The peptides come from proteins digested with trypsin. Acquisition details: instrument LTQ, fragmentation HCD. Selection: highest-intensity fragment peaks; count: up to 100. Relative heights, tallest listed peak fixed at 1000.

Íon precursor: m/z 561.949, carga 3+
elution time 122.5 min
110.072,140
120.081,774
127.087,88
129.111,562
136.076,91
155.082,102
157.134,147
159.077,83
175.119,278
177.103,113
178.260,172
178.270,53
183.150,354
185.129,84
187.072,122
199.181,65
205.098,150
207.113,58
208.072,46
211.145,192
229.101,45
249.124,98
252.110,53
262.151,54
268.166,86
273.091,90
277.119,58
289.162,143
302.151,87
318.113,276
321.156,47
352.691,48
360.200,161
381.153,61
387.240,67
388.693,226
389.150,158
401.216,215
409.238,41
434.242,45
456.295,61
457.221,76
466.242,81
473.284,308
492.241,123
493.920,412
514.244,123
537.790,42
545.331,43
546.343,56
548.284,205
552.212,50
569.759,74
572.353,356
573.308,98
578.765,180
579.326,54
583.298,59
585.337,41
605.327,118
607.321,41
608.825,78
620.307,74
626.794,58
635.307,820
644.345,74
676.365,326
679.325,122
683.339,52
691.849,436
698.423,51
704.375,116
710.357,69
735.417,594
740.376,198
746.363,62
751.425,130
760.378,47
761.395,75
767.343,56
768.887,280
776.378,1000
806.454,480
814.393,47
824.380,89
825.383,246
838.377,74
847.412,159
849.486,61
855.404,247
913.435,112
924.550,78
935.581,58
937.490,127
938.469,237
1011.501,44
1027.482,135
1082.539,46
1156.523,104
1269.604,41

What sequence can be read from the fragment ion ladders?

The precursor is at m/z 561.949, its charge is 3+, and its neutral mass is 1682.825 Da.

y ions read from the C-terminal end; the starting point is water plus a proton (19.018):
y1 175.119: +156.101 = R
y3 401.216: +226.097 = maybe E + P; order not shown
y4 548.284: +147.068 = F
y5 679.325: +131.041 = M
y6 776.378: +97.053 = P
y7 913.435: +137.057 = H
y8 1027.482: +114.047 = N
y9 1156.523: +129.041 = E
y10 1269.604: +113.081 = L/I
Last y ion to whole peptide (MH+): 414.23 = an unassigned stretch

b ladder, read from the N-terminal end, beginning with a proton (1.007):
b2 205.098: +204.091 = maybe F + G; order not shown
b3 302.151: +97.053 = P

Joining the ladders at b 302.151 and y 1269.604: 113.08 = L/I

Together the steps give <204.091>PLLENHPMF<226.097>R, with each open stretch written as its mass. Read L as L or I.

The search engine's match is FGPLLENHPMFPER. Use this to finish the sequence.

- FG: calculated 204.090, observed 204.091
- PE: calculated 226.095, observed 226.097
Its calculated mass is 1682.824 Da, and the precursor gives 1682.825.

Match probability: 0.99
Ion assignments:
776.38  y6
635.31  y10++
120.08  immonium F
691.85  y11++
493.92  y12+++
768.89  y13++
175.12  y1
388.69  y6++
401.22  y3
548.28  y4
740.38  y12++
578.77  y9++
205.10  b2
110.07  immonium H
1027.48  y8
514.24  y8++
679.33  y5
704.38  int(PLLENH)
177.10  a2
913.44  y7
1156.52  y9
302.15  b3
268.17  int(GPL)
457.22  y7++
569.76  y9-H2O++
746.36  b13-H2O++
381.15  int(ENH)
626.79  y10-NH3++
683.34  y11-NH3++
760.38  y13-NH3++
1269.60  y10